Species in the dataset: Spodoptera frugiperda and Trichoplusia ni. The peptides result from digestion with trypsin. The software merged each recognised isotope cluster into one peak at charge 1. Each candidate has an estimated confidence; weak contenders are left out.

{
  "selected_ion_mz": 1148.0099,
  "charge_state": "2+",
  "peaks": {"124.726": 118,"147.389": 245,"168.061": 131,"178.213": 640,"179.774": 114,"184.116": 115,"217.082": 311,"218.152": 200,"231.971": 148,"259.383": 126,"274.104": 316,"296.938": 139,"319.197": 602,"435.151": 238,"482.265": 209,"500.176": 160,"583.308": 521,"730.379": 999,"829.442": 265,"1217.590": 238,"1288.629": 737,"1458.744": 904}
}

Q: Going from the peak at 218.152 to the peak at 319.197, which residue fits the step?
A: A difference of 101.045 is observed; it matches threonine (T), residue mass 101.048.

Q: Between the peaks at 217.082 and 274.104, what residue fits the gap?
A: The two peaks differ by 57.022; this matches glycine (G), residue mass 57.021.

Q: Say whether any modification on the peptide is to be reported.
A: Yes; carbamidomethylation on C12.

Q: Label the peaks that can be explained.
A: 217.082 b2, 218.152 y2, 274.104 b3, 319.197 y3, 435.151 int GFDD, 482.265 y4, 583.308 y5, 730.379 y6, 829.442 y7, 1217.590 y10, 1288.629 y11, 1458.744 y13

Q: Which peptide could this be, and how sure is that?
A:
#1 SEGFDDGEGLAC[Carbamidomethyl]DLVFTYTAK - firm, 99%

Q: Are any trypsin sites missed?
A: Count: 0.

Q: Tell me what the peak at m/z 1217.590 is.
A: The identity of the m/z 1217.590 peak is y10: the last 10 residues (CDLVFTYTAK), charge 1+.